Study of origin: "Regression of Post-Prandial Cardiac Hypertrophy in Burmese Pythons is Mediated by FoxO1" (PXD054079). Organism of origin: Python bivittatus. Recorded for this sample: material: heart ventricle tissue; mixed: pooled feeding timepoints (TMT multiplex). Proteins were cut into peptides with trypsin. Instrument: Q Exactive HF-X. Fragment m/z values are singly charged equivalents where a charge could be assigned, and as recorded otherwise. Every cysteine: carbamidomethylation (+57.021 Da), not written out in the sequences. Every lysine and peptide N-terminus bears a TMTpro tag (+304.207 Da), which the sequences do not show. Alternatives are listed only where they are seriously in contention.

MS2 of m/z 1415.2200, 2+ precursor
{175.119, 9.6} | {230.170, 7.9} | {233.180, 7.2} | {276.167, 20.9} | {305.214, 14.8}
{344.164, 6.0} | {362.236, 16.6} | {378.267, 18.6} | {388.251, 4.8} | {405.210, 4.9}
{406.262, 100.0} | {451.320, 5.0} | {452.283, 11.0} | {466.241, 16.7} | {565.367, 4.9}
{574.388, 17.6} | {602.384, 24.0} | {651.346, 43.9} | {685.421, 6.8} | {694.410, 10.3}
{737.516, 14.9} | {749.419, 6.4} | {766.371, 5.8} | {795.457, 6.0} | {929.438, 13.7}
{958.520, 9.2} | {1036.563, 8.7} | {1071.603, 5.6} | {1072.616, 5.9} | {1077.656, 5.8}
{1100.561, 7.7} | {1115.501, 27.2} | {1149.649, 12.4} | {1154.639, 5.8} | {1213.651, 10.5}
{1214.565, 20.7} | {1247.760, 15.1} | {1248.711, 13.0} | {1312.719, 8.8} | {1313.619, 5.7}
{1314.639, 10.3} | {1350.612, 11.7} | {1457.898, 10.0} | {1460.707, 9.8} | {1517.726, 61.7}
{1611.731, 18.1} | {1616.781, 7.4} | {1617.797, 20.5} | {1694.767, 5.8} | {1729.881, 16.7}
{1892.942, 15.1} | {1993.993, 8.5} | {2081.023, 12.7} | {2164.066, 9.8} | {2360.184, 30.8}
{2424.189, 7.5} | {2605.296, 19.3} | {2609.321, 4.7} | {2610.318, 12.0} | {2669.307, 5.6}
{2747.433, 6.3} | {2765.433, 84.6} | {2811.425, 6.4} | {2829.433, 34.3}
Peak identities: 175.119 = y(1) +R, 276.167 = y(2) +T, 405.210 = y(3) +E, 651.346 = y(5) +FV, 766.371 = y(6) +D, 929.438 = y(7) +Y, 1115.501 = y(9) +GE, 1214.565 = y(10) +V, 1460.707 = y(12) +FV, 1517.726 = y(13) +G, 1616.781 = y(14) +V, 1729.881 = y(15) +L, 1892.942 = y(16) +Y, 1993.993 = y(17) +T, 2081.023 = y(18) +S, 2424.189 = y(21) +PVM[Oxidation], 406.262 = b(1) +T, 602.384 = b(3) +PV, 749.419 = b(4) +M[Oxidation], 1100.561 = b(7) +STY, 1213.651 = b(8) +L, 1312.719 = b(9) +V, 2164.066 = y(19)-CH4SO, 2360.184 = y(21)-CH4SO, 685.421 = b(4)-CH4SO, 1036.563 = b(7)-CH4SO, 1149.649 = b(8)-CH4SO, 1248.711 = b(9)-CH4SO, 378.267 = a(1), 574.388 = a(3), 2829.433 = precursor, 344.164 = int. PVM[Oxidation], 305.214 = intact tag
Proposed peptide: TPVM[Oxidation]STYLVGFVVGEYDFVETR (confidence 99%)
Modified residues: oxidation on M4
Formula: C124[13C]7H198N26[15N]2O39S
Calculated mass: 2828.4267 Da
Precursor error: -0.5 ppm
Intensity explained: 62%
Cleavages seen: 17 of 21
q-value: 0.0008
Species: Python bivittatus
Order not fixed by the main ion series: P2-V3, F11-V12, G14-E15, F18-V19